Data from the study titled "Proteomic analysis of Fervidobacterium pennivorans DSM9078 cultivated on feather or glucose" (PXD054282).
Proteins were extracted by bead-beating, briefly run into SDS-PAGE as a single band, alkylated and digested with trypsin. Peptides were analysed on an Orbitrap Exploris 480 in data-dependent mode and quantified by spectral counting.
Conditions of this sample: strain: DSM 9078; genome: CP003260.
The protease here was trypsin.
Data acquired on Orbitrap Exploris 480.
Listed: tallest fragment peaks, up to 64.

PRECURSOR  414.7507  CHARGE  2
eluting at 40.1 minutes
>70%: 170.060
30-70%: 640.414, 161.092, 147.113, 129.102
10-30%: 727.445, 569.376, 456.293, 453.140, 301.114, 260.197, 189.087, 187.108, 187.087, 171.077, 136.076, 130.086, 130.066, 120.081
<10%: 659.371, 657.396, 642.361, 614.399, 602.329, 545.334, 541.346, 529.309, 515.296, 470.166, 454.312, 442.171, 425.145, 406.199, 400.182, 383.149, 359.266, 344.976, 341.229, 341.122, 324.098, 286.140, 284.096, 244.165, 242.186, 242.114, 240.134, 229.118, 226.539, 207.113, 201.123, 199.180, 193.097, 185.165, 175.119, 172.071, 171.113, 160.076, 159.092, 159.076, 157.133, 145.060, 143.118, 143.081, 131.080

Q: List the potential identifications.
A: TSAIRIPA, 99%

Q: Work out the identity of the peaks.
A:
* 161.092 = a2
* 171.077 = b2-H2O
* 187.108 = y2
* 189.087 = b2
* 242.114 = b3-H2O
* 341.229 = internal AIR
* 454.312 = internal AIRI
* 456.293 = y4
* 529.309 = b5
* 569.376 = y5
* 640.414 = y6
* 727.445 = y7

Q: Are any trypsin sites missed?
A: 1 (after R5).

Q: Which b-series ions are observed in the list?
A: b2 and b5.